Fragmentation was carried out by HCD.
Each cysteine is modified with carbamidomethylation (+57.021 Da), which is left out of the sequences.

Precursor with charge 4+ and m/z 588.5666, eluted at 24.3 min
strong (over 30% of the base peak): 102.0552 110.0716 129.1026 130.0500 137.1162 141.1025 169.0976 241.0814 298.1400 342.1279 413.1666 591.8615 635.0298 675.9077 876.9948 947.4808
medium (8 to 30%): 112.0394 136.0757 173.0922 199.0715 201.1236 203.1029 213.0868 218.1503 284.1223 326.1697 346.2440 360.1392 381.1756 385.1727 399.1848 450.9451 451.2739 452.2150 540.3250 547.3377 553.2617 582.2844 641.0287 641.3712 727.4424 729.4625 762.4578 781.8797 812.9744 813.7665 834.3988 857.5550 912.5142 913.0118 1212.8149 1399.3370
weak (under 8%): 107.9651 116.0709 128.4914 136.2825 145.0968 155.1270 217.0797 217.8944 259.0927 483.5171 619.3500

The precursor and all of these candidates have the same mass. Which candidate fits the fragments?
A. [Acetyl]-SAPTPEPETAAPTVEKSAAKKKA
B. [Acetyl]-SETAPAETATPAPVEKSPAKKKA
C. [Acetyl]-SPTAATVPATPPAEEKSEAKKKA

[Acetyl]-SETAPAETATPAPVEKSPAKKKA, labeled B.

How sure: 99%
Annotated peaks:
a(1)+: 102.0552
b(1)+: 130.0500
int. AP-CO: 141.1025
int. TA-CO: 145.0968
int. AP: 169.0976
int. TA: 173.0922
y(2)-NH3+: 201.1236
y(2)+: 218.1503
b(2)-H2O+: 241.0814
b(2)+: 259.0927
int. PAE: 298.1400
int. PVE: 326.1697
b(3)-H2O+: 342.1279
y(3)+: 346.2440
b(3)+: 360.1392
int. ETAP: 399.1848
b(4)-H2O+: 413.1666
y(13)+++: 450.9451
y(11)++: 591.8615
y(19)+++: 641.0287
y(13)++: 675.9077
y(7)+: 729.4625
y(8)+: 857.5550
y(17)++: 876.9948
y(18)++: 912.5142
y(18)++ iso1: 913.0118